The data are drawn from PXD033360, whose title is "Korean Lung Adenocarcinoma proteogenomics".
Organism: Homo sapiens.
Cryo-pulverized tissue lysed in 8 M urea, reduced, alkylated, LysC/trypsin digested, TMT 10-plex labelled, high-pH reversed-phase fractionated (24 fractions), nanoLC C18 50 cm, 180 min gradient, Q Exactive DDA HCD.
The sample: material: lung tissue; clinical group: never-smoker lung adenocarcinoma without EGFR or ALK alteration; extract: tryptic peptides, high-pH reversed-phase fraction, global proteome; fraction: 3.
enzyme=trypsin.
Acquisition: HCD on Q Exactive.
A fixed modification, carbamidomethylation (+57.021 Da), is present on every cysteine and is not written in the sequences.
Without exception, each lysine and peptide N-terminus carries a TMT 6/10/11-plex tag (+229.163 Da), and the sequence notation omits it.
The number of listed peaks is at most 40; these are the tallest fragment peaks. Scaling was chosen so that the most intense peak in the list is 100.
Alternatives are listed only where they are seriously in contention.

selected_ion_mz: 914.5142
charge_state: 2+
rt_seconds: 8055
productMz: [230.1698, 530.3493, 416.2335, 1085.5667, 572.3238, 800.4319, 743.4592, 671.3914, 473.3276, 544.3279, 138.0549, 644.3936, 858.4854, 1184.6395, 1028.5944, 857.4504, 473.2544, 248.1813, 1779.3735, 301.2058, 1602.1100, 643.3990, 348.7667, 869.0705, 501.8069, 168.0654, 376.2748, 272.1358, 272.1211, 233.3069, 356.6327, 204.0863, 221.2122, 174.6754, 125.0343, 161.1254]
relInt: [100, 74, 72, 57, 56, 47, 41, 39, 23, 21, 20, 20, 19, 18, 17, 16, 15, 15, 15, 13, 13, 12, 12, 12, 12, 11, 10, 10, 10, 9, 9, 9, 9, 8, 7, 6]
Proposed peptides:
1) ADGVVEGIDVNGPK, probability 0.99
Modifications: only the fixed ones; Formula: C74[13C]8H136N18[15N]2O26; Monoisotopic mass: 1827.0144 Da; Mass error: -0.3 ppm; Protein: UBX domain-containing protein 7 (UBXN7, O94888); Measured neutral mass: 1827.014 Da
Fragment assignments: 376.2748 y1 | 473.3276 y2 | 530.3493 y3 | 644.3936 y4 | 743.4592 y5 | 858.4854 y6 | 1028.5944 y8 | 301.2058 b1 | 416.2335 b2 | 473.2544 b3 | 572.3238 b4 | 671.3914 b5 | 800.4319 b6 | 857.4504 b7 | 1085.5667 b9 | 1184.6395 b10 | 544.3279 a4 | 643.3990 a5 | 272.1211 int(DGV) | 230.1698 tag ion